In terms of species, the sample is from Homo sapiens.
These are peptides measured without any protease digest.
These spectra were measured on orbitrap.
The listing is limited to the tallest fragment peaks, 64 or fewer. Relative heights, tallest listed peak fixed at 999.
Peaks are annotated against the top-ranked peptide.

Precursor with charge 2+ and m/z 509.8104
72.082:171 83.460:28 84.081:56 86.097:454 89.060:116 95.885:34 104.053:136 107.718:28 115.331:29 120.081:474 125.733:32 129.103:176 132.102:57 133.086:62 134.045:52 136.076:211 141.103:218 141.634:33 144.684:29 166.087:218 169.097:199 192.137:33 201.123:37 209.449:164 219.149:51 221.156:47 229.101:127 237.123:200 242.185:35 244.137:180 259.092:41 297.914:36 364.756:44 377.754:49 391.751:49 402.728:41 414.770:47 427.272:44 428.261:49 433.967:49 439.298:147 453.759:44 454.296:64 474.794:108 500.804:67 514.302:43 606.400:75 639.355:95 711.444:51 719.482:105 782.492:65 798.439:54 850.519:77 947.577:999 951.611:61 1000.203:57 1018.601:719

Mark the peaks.
84.081 K-NH3 immonium | 86.097 L/I immonium | 104.053 M immonium | 120.081 F immonium | 141.103 a2 | 166.087 y1 | 169.097 b2 | 229.101 internal-PM | 237.123 y2 | 242.185 internal-IK | 391.751 b7²⁺ | 427.272 b8²⁺ | 500.804 precursor-H2O²⁺ | 606.400 y5 | 719.482 y6 | 782.492 b7 | 850.519 y7 | 947.577 y8

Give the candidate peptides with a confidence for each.
#1 APMIKKIAF (confidence 99%)

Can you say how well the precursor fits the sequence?
Theoretical m/z 509.8095; mass error +1.7 ppm.

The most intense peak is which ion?
m/z 947.577: y8, the last 8 residues (PMIKKIAF), charge 1+.

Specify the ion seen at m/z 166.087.
The peak at m/z 166.087 is assigned to y1, which represents the last residue (F), charge 1+.

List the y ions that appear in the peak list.
y1, y2, y5, y6, y7 and y8.